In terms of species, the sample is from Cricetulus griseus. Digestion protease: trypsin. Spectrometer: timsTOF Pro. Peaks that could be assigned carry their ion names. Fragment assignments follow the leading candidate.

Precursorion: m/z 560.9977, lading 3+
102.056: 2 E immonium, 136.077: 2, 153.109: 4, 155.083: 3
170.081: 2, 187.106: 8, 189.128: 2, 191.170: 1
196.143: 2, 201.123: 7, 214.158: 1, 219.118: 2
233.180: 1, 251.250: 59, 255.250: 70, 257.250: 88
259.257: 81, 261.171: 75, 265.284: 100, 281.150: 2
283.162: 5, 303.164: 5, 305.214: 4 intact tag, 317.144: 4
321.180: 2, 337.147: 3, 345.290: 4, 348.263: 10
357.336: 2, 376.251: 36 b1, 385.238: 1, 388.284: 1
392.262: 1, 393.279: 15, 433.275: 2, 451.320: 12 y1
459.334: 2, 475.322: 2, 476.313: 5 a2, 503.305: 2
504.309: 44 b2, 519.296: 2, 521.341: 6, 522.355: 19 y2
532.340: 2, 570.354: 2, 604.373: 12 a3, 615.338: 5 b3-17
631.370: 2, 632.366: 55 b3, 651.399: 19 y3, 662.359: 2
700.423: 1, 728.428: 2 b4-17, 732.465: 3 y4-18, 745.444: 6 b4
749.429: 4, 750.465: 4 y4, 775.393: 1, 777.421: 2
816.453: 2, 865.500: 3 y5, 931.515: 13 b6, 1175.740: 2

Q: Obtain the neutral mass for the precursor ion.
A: Neutral mass: 1679.971 Da; formula: (m/z − 1.00728) × 3.

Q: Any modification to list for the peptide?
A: Yes, it carries a TMTpro tag on the N-terminus and a TMTpro tag on K10.

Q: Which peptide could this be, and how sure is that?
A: (+304.21)-AQQLADVEAK(+304.21)
Probability: 0.99

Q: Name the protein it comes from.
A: Major vault protein (Mvp, A0A9J7JHQ7), residues 784 to 793; number of other genes with the same peptide: 2.

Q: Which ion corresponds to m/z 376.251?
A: m/z 376.251 is assigned as b1, that is, the first residue (A), charge 1+.

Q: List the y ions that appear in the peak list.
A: y1, y2, y3, y4 and y5.